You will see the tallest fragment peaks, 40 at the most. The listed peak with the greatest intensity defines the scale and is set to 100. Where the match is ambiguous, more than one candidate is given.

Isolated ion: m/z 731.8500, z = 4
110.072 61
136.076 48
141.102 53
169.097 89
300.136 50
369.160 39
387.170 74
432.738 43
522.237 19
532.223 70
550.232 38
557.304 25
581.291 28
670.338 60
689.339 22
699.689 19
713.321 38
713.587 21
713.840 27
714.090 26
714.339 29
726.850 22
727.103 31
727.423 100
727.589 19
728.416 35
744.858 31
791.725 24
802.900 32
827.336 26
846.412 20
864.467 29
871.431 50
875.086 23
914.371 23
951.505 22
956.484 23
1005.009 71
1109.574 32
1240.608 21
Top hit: (ac)-AGMSYYNSPGLHVQHMGTSHGITRPSP
Estimated confidence: probable, 90%
Elemental formula: C126H190N38O39S2
Error: +7.3 ppm
Share of listed intensity explained: 44%
Source protein: Coiled-coil domain-containing protein 6 (CCDC6, Q16204)
Position in protein: 388-414
Taxon: Homo sapiens
Stretches of unproven order: A1-M3, S4-Y5, Y6-S8, G10-L11, V13-Q14, G17-T18, H20-I22, T23-P27
Identified fragments: 1005.01 y19++ | 110.07 immonium H | 670.34 y19+++ | 871.43 y16++ | 136.08 immonium Y | 432.74 y8++ | 802.90 y15++ | 1109.57 y11 | 744.86 y14-NH3++ | 864.47 y8 | 581.29 y16+++ | 557.30 y5 | 791.73 y22+++ | 956.48 y18++ | 875.09 y24+++ | 689.34 y13++ | 951.51 y9 | 1240.61 y12 | 727.59 precursor-NH3++++

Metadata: The sample comes from Homo sapiens. Acquired with HCD fragmentation.